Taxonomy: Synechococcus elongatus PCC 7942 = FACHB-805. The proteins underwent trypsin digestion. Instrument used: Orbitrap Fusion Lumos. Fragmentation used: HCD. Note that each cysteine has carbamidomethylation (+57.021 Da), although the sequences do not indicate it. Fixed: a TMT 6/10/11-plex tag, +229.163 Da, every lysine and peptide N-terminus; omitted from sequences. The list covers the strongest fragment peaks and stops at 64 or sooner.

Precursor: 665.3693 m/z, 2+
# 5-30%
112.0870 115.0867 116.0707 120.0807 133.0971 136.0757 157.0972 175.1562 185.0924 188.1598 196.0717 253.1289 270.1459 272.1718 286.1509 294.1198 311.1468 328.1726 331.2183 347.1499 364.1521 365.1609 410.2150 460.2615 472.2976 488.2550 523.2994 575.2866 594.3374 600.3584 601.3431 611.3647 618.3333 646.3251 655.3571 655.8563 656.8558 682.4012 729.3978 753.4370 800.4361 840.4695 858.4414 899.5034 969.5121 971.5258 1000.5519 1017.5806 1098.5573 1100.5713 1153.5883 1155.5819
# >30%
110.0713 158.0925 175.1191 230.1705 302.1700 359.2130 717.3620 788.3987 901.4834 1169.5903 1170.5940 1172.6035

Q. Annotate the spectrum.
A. {"112.0870": "imm R-NH3", "158.0925": "y1-NH3", "175.1191": "y1", "230.1705": "intact tag", "286.1509": "y2-NH3", "331.2183": "a1", "359.2130": "b1", "472.2976": "b2", "600.3584": "b3", "601.3431": "y5", "656.8558": "precursor-NH3^2+", "729.3978": "b4", "800.4361": "b5", "858.4414": "y7", "899.5034": "b6", "971.5258": "y8"}

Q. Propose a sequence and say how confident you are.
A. EIQEAVQQR (0.99)

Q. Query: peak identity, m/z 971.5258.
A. The peak at m/z 971.5258 is y8: the last 8 residues (IQEAVQQR), charge 1+.

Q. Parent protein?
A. Peptide chain release factor 3 (prfC, Q31KM4), residues 22 to 30 (other genes whose proteins hold it: 1).